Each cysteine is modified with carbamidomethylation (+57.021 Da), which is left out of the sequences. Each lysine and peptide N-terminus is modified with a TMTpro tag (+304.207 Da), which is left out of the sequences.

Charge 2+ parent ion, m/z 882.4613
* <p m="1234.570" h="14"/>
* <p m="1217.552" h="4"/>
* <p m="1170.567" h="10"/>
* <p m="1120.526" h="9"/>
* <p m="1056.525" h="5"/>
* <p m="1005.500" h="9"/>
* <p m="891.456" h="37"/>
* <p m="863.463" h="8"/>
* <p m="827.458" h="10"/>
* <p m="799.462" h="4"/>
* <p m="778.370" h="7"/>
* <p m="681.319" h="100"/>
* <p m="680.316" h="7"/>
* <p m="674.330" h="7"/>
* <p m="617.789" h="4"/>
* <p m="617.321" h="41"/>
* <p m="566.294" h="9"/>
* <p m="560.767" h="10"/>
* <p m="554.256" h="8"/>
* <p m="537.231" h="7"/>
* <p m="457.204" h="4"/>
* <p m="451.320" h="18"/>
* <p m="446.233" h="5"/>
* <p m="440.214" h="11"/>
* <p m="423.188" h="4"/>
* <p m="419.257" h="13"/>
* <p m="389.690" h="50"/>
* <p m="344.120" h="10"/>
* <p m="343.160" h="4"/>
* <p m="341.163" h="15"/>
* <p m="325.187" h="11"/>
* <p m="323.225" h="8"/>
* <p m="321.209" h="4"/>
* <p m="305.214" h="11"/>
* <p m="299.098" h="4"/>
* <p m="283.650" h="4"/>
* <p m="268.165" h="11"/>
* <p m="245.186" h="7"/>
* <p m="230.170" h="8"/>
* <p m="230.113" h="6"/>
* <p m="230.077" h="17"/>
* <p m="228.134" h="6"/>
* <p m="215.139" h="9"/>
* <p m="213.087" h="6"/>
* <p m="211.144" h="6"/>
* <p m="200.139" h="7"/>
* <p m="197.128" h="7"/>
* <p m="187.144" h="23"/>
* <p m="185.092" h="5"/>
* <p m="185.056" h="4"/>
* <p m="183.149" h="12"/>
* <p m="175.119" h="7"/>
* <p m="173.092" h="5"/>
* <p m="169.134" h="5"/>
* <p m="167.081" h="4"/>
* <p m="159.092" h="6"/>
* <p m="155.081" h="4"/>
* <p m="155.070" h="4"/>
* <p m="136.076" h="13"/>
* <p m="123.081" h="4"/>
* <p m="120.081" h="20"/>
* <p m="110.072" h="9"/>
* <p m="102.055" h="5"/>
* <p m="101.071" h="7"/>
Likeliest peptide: NM(+15.99)DPLNDNIATLL
Est. probability: 99%
Molecular formula: C69[13C]7H127N17[15N]2O26S
Explained intensity: 48%
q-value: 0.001
Source protein: Myosin-9 (MYH9, P35579)
Measured neutral mass: 1762.908 Da
Order not fixed by the main ion series: I9-T11
Matched peaks: {"y2": 245.186, "intact tag": 305.214, "PLN internal": 325.187, "LND internal": 343.160, "NDN internal": 344.120, "b1": 419.257, "DPLN internal": 440.214, "LNDN internal": 457.204, "PLNDN internal": 554.256, "b2": 566.294, "b3-CH4SO": 617.321, "b3": 681.319, "b4": 778.370, "b5-CH4SO": 827.458, "a5": 863.463, "b5": 891.456, "b6": 1005.500, "b7-CH4SO": 1056.525, "b7": 1120.526, "b8-CH4SO": 1170.567, "b8-NH3": 1217.552, "b8": 1234.570}

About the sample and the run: Taxonomy: Homo sapiens. The protease used was trypsin. Note that the data were acquired on Q Exactive with HCD fragmentation.